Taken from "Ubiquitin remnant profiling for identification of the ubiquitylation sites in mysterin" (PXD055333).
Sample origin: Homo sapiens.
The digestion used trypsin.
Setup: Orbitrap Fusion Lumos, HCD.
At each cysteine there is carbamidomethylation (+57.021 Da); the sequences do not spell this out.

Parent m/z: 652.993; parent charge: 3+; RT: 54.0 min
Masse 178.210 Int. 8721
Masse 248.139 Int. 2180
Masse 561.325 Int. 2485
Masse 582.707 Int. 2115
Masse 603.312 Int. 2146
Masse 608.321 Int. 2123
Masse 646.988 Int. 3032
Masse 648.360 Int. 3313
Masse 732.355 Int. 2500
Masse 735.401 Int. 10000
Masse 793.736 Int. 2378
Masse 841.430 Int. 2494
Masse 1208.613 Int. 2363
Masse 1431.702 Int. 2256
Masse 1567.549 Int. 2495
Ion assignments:
248.139: a_2
561.325: y_5
646.988: parent-H2O³⁺
648.360: y_6
732.355: y_14-H2O²⁺
735.401: y_7
841.430: y_16²⁺
1208.613: y_11
Potential peptides:
1) QFSLESGSSGK(+114.04)SSSSLVR (good)
Elemental formula: C80H133N25O32
Share of listed intensity explained: 56%
Bond coverage: 5 of 17
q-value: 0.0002
Organism: Homo sapiens
Neutral mass: 1955.957 Da
Residues the ladder does not order: Q1-F2, S3-G7, S8-K11, S14-R18